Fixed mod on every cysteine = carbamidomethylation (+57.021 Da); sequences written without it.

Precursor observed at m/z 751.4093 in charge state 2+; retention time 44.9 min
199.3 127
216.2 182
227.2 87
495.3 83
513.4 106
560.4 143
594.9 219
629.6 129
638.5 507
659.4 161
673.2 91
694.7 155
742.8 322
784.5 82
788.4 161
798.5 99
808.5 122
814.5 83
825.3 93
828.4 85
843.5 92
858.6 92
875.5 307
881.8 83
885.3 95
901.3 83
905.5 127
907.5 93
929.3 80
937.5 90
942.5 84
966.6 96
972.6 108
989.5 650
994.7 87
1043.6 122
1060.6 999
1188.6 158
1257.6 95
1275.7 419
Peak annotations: 1060.6 y9 | 989.5 y8 | 638.5 y11++ | 1275.7 y11 | 742.8 precursor-H2O++ | 875.5 y7 | 594.9 y10++ | 659.4 y5 | 788.4 y6 | 1188.6 y10 | 560.4 y4 | 199.3 a2 | 1043.6 y9-NH3 | 972.6 y8-NH3 | 513.4 b5 | 1257.6 y11-H2O | 843.5 b8 | 227.2 b2 | 942.5 b9 | 495.3 b5-H2O
Interpretation: LLSKANSEVAQWR (confidence 0.99)
Mods: none; Formula: C66H108N20O20; Theoretical neutral mass: 1500.8049 Da; Matched intensity: 71%; Backbone bonds with an ion: 8 of 12; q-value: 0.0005

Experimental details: Source species: Pogona vitticeps. Protein cleavage by trypsin. The instrument used was Orbitrap Fusion Lumos. MS2 resolution: low (0.5 m/z tolerance).